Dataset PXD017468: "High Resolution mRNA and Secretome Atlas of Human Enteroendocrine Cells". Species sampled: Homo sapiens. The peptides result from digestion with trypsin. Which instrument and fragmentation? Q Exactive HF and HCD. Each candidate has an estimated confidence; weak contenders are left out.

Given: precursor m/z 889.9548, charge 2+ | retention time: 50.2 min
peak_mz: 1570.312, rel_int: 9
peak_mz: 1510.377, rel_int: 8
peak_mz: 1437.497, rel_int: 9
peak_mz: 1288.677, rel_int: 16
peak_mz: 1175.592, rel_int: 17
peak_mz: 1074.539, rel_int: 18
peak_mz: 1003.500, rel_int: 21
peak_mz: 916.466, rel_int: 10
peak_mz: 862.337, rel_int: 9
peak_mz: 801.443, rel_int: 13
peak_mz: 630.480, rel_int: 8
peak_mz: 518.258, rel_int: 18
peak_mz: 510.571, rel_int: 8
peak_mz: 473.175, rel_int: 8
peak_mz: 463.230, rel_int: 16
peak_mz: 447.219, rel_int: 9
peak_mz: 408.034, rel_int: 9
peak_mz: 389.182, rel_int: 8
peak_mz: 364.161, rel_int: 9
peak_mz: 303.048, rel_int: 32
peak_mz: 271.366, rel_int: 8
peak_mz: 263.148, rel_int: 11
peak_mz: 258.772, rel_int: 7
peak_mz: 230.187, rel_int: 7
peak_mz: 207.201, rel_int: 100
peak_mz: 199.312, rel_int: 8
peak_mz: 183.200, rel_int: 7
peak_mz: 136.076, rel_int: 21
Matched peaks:
* 447.22 = y4
* 518.26 = y5
* 801.44 = y8
* 916.47 = y9
* 1003.50 = y10
* 1074.54 = y11
* 1175.59 = y12
* 1288.68 = y13
* 136.08 = imm. Y
Interpretation: GGYGGVLTASDGLLAGNEK
Probability: 0.90
Alternatives: none
PTMs: none; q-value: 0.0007; Protein: Keratin, type I cytoskeletal 19 (KRT19, P08727); Neutral mass: 1777.895 Da; Residues the ladder does not order: G1-V6, G12-L14, G16-K19